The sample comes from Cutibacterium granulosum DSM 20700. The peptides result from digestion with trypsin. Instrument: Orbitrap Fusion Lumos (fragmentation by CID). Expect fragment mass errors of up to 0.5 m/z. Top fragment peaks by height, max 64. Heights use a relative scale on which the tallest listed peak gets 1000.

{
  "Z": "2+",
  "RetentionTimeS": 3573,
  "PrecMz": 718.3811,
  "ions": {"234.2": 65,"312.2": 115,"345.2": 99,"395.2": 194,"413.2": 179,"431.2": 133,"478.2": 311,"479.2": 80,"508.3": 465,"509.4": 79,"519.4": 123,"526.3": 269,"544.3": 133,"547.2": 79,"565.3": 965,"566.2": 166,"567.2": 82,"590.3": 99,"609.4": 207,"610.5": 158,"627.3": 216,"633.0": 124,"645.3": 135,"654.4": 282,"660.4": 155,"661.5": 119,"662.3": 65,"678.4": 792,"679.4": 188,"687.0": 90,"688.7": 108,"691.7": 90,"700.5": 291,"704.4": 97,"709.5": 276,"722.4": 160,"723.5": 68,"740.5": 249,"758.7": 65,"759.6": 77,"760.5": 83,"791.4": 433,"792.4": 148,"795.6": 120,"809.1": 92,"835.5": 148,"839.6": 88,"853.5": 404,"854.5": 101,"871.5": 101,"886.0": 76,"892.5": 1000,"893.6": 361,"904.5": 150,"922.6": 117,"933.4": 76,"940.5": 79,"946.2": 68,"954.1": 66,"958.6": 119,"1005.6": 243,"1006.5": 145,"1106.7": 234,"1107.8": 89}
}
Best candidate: ESLTLTLLSDESK, 99%
Mods: none
Chemical formula: C61H106N14O25
Calculated monoisotopic mass: 1434.7454 Da
Precursor error: +1.6 ppm
Share of listed intensity explained: 65%
Observed mass: 1434.748 Da
Order not shown by the fragments: E1-L3, D10-E11, S12-K13
Annotation:
234.2  y2
312.2  b3-H2O
345.2  y3-H2O
413.2  b4-H2O
431.2  b4
478.2  y4
479.2  y4 iso1
526.3  b5-H2O
544.3  b5
547.2  y5-H2O
565.3  y5
566.2  y5 iso1
627.3  b6-H2O
645.3  b6
678.4  y6
679.4  y6 iso1
709.5  precursor-H2O^2
740.5  b7-H2O
791.4  y7
792.4  y7 iso1
853.5  b8-H2O
854.5  b8-H2O iso1
871.5  b8
892.5  y8
893.6  y8 iso1
940.5  b9-H2O
958.6  b9
1005.6  y9
1006.5  y9 iso1
1106.7  y10
1107.8  y10 iso1